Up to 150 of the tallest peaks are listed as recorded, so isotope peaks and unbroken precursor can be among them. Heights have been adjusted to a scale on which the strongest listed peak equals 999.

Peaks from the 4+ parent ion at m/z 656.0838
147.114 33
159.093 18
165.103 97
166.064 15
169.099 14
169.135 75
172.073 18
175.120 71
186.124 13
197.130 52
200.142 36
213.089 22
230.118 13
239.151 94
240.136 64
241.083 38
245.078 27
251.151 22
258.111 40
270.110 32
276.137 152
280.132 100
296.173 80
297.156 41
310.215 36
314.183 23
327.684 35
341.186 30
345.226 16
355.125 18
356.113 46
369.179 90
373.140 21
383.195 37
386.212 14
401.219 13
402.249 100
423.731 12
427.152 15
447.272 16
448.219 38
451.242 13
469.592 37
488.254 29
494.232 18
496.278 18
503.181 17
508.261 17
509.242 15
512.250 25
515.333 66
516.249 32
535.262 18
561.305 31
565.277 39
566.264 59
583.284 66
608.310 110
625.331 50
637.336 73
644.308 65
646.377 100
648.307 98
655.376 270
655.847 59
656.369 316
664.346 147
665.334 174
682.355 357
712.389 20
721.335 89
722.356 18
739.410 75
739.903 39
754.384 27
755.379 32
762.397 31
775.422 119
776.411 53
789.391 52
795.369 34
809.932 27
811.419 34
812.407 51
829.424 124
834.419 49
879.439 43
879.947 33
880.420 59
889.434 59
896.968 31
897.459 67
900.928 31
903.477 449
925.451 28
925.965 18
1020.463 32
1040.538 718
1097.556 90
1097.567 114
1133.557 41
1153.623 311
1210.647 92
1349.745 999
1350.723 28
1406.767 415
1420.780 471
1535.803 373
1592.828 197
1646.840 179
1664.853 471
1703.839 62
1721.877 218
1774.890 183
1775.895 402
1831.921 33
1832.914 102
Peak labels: 175.12 [y(1) +R], 345.23 [y(3) +GL], 402.25 [y(4) +G], 515.33 [y(5) +I], 646.38 [y(6) +M], 775.42 [y(7) +E], 903.48 [y(8) +Q], 1040.54 [y(9) +H], 1153.62 [y(10) +I], 1349.75 [y(12) +PV], 1420.78 [y(13) +A], 1535.80 [y(14) +D], 1664.85 [y(15) +E], 896.97 [y(16)++ +Q], 314.18 [b(2) +(+57.02)-QK], 583.28 [b(5) +PDG], 682.36 [b(6) +V], 829.42 [b(7) +F], 1646.84 [y(15)-H2O], 1774.89 [y(16)-H2O], 1775.90 [y(16)-NH3], 296.17 [b(2)-H2O], 297.16 [b(2)-NH3], 508.26 [b(4)-H2O], 509.24 [b(4)-NH3], 565.28 [b(5)-H2O], 566.26 [b(5)-NH3], 664.35 [b(6)-H2O], 665.33 [b(6)-NH3], 811.42 [b(7)-H2O], 812.41 [b(7)-NH3], 169.10 [internal AP], 169.14 [internal PV-CO], 197.13 [internal PV], 213.09 [internal PD], 245.08 [internal ED], 251.15 [internal IH], 258.11 [internal QE], 270.11 [internal PDG], 276.14 [internal FQ], 310.22 [internal PVI], 341.19 [internal KPD], 355.13 [internal QED-H2O], 369.18 [internal PDGV], 373.14 [internal QED], 383.20 [internal DAPV], 447.27 [internal PVIH], 516.25 [internal PDGVF], 644.31 [internal PDGVFQ]
Top hit: (+57.02)-QKPDGVFQEDAPVIHQEMIGGLR (confidence 0.65) / QK(+57.02)PDGVFQEDAPVIHQEMIGGLR (confidence 0.10)
Same sequence; the site is what is uncertain.
Neutral mass: 2620.306 Da

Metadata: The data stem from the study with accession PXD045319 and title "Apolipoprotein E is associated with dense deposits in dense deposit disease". Organism(s): Homo sapiens. Conditions of this sample: material: laser-microdissected glomeruli (FFPE kidney biopsy); clinical group: C3 glomerulonephritis. Cleavage enzyme: trypsin.